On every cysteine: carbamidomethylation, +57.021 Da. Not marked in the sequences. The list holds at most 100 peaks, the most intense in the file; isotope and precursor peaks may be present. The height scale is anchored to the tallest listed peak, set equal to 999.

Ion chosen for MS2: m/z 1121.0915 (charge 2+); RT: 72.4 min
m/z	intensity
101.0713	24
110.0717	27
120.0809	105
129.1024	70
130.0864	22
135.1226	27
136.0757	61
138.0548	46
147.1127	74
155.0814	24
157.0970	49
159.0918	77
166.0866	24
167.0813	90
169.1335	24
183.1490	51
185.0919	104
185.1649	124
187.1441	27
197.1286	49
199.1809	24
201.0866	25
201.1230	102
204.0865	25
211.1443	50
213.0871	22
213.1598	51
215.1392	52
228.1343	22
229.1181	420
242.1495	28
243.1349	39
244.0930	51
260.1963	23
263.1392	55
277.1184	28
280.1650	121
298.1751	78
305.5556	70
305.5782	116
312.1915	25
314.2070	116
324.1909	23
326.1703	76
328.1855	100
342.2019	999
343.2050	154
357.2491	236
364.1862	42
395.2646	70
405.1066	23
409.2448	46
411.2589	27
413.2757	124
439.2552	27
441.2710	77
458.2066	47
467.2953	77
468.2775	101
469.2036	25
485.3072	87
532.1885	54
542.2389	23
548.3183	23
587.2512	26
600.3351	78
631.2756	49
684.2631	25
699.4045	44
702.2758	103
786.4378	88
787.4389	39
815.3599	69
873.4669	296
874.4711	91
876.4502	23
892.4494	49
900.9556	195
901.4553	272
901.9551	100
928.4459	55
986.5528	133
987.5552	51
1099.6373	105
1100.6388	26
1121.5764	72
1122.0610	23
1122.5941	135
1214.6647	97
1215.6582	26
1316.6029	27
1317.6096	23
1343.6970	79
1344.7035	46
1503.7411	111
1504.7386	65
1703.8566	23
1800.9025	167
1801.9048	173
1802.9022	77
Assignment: IDLVPSLCEDLLSSVDQPLK (prob. 99%)
Modifications: only the fixed ones
Chemical formula: C98H165N23O34S
Calculated monoisotopic mass: 2240.1610 Da
Precursor error: +3.3 ppm
Bonds covered: 17 of 19
Observed mass: 2240.168 Da
Order taken from the database: I1-D2, S6-L7
Peak assignments:
ion	m/z
imm(Q)	101.0713
y1-H2O	129.1024
y1-NH3	130.0864
y1	147.1127
int. PS-CO	157.0970
int. PS-H2O	167.0813
int. VP-CO	169.1335
int. PL-CO	183.1490
int. PS	185.0919
int. LV-CO	185.1649
int. VP	197.1286
a2	201.1230
int. PL	211.1443
int. LV	213.1598
b2	229.1181
int. DQ	244.0930
y2	260.1963
int. PSL-H2O	280.1650
int. PSL	298.1751
a3	314.2070
b3-H2O	324.1909
int. DLV	328.1855
b3	342.2019
b3 M+1	343.2050
y3	357.2491
int. CED	405.1066
a4	413.2757
b4	441.2710
int. PSLC	458.2066
y4-H2O	467.2953
y4-NH3	468.2775
y4	485.3072
int. PSLCE	587.2512
y5	600.3351
y6	699.4045
int. PSLCED	702.2758
y7	786.4378
y7 M+1	787.4389
y8	873.4669
y8 M+1	874.4711
y16-NH3++	892.4494
y16++	900.9556
y16++ M+1	901.4553
y16++ M+2	901.9551
y9	986.5528
y9 M+1	987.5552
y10	1099.6373
y10 M+1	1100.6388
y11	1214.6647
y11 M+1	1215.6582
y12	1343.6970
y12 M+1	1344.7035
y13	1503.7411
y13 M+1	1504.7386
y15	1703.8566
y16	1800.9025
y16 M+1	1801.9048
y16 M+2	1802.9022

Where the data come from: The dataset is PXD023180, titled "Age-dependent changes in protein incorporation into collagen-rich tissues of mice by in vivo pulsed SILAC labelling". Sample origin: Mus musculus. Sample details: treatment: pulsed SILAC heavy lysine diet. Enzyme used for proteolysis: trypsin. The peptide ions were fragmented by HCD.